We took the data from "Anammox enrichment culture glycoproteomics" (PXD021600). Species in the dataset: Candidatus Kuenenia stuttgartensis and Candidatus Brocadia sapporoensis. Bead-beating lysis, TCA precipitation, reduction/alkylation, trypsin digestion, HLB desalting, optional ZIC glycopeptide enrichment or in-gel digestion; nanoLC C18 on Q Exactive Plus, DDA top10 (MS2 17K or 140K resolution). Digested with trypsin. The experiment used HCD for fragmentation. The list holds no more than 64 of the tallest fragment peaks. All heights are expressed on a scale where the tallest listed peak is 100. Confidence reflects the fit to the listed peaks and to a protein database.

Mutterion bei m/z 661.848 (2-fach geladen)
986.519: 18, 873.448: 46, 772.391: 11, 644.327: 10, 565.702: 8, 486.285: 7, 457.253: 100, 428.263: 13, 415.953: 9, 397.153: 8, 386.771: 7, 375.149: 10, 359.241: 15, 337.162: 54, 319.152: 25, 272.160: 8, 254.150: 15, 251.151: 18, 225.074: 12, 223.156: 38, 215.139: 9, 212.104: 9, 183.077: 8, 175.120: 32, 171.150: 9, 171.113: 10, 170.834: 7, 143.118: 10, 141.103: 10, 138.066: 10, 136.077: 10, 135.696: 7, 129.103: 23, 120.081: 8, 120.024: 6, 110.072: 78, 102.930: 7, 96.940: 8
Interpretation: AQHITVTDPQGR
P(correct): 90%
Modified residues: none
Chemical formula: C55H91N19O19
Calculated mass: 1321.6739 Da
Explained intensity: 63%
Bonds covered: 5 of 11
Protein's organism: Kuenenia stuttgartiensis
Identified fragments: y1 = 175.12; y4 = 457.25; y7 = 772.39; y8 = 873.45; y9 = 986.52; b3 = 337.16; b2-NH3 = 183.08; b3-H2O = 319.15; int. IT = 215.14; int. HI-CO = 223.16; int. HI = 251.15; immonium H = 110.07